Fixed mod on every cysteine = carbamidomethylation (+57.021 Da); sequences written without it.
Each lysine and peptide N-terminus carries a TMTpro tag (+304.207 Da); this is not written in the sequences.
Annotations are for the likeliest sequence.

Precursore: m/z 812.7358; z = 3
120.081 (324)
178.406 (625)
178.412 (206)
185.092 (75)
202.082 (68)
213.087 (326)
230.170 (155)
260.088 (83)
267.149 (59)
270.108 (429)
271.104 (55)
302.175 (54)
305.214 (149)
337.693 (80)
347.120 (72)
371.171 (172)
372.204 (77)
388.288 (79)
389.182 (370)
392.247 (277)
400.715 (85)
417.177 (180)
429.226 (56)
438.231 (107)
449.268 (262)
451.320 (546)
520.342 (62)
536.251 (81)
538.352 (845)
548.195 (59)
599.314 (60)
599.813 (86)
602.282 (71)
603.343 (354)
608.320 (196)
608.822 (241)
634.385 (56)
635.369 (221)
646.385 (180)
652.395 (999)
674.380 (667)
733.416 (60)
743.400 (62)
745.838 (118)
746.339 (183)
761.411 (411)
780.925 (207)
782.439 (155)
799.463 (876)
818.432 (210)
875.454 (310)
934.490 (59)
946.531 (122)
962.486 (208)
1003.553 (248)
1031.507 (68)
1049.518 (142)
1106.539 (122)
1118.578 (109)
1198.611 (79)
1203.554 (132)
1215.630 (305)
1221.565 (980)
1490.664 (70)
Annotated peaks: y1 451.320, y2 538.352, y3 652.395, y4 799.463, y5 946.531, y6 1003.553, y7 1118.578, y8 1215.630, y8++ 608.320, b1 392.247, b2 449.268, b4 603.343, b5 674.380, b6 761.411, b7 818.432, b8 875.454, b9 962.486, b10 1049.518, b11 1106.539, b12 1221.565, b15 1490.664, y2-H2O 520.342, y3-H2O 634.385, y3-NH3 635.369, y4-NH3 782.439, y8-NH3 1198.611, y8-H2O++ 599.314, y8-NH3++ 599.813, b6-H2O 743.400, b10-H2O 1031.507, b12-H2O 1203.554, a5 646.385, a6 733.416, a9 934.490, internal DP-CO 185.092, internal NS 202.082, internal DP 213.087, internal SGD 260.088, internal GDP 270.108, internal SSGD 347.120, internal PDGF 417.177, immonium F 120.081, whole tag 305.214, y8++ iso1 608.822
Candidates:
#1 SGPGASGGSSGDPDGFFNSK, probability 99%
PTMs: only the fixed ones
Chemical formula: C92[13C]14H160N24[15N]4O37
Error: +0.2 ppm
Cleavages seen: 18 of 19
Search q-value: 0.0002
Organism: Homo sapiens

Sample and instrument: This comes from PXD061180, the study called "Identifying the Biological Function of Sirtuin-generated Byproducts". Sample from Homo sapiens. Recorded for this sample: strain: HCT116; material: cell lysate; extract: soluble fraction after 48-58 °C heat gradient; multiplexed treatments: water control, O-acetyl-ADP-ribose, ADP-ribose, nicotinamide, NAD, AMP (1 mM each). Protease: trypsin. MS2 spectra: HCD, acquired on Orbitrap Fusion Lumos.